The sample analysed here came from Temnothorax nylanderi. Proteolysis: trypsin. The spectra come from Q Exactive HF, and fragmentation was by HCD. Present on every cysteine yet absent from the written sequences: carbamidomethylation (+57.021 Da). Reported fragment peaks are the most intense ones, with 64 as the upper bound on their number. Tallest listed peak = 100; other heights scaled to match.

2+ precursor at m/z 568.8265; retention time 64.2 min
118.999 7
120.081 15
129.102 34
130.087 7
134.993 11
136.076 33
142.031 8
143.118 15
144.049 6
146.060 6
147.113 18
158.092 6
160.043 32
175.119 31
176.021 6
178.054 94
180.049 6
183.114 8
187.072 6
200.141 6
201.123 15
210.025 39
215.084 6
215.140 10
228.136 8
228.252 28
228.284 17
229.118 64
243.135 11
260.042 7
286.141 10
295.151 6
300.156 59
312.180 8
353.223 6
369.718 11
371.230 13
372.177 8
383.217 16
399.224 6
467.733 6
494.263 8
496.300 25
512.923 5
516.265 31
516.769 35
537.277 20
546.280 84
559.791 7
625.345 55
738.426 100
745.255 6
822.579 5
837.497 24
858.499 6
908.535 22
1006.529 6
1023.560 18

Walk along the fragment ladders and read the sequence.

The precursor appears at m/z 568.8265 with charge 2+; its neutral mass is 1135.638 Da.

For the y series, read from the C-terminus and start from water plus a proton (19.018):
y1 175.119: +156.101 = R
y2 312.180: +137.061 = H
y3 383.217: +71.037 = A
y4 496.300: +113.083 = L/I
y5 625.345: +129.045 = E
y6 738.426: +113.081 = L/I
y7 837.497: +99.071 = V
y8 908.535: +71.038 = A
y9 1023.560: +115.025 = D
Beyond the last y ion, up to the whole peptide (MH+): 113.09 = L/I

Stepping through the b ions from the N-terminus, beginning from a proton (1.007):
b2 229.118: +228.111 = a gap consistent with D + L/I, or E + V, or M + P
b3 300.156: +71.038 = A
b4 399.224: +99.068 = V

We match the spectrum to LDAVLEIAHR, calculated mass 1135.635 Da. Telling L from I takes more than these masses.

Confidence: near certain
Matched peaks: y(1)-NH3 (158.092); y(1) (175.119); internal-DA (187.072); a(2) (201.123); internal-LE-CO (215.140); b(2) (229.118); internal-LE (243.135); internal-DAV (286.141); y(2)-NH3 (295.151); b(3) (300.156); y(2) (312.180); y(6)^2+ (369.718); a(4) (371.230); y(3) (383.217); b(4) (399.224); y(4) (496.300); y(5) (625.345); y(6) (738.426); y(7) (837.497); y(8) (908.535); y(9)-NH3 (1006.529); y(9) (1023.560)